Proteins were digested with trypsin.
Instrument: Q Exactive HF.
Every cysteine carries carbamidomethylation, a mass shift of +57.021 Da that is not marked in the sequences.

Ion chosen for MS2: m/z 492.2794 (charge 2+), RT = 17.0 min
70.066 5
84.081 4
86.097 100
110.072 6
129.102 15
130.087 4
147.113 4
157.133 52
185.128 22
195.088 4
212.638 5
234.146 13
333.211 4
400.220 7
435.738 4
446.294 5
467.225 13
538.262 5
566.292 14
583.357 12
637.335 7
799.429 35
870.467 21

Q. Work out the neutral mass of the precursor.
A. It is 982.544 Da, since (m/z − 1.00728) × 2 gives that value.

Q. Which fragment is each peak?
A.
86.097 imm L/I
157.133 a2
799.429 y7
185.128 b2
870.467 y8
129.102 y1-H2O
234.146 y2
467.225 int SEHL
583.357 y5
400.220 y7++
110.072 imm H
446.294 y4
538.262 b5
84.081 imm K-NH3
435.738 y8++
333.211 y3
130.087 y1-NH3
147.113 y1

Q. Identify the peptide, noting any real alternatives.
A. IASEHLVSK
Certainty: 99%

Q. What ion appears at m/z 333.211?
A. Peak m/z 333.211 -> y3: the last 3 residues (VSK), charge 1+.

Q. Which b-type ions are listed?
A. b2 and b5.

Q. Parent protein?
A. Class II fructose-bisphosphatase (glpX, A0ACD4B3B9, Microbacterium maritypicum), residues 318 to 326 (other genes whose proteins hold it: 1).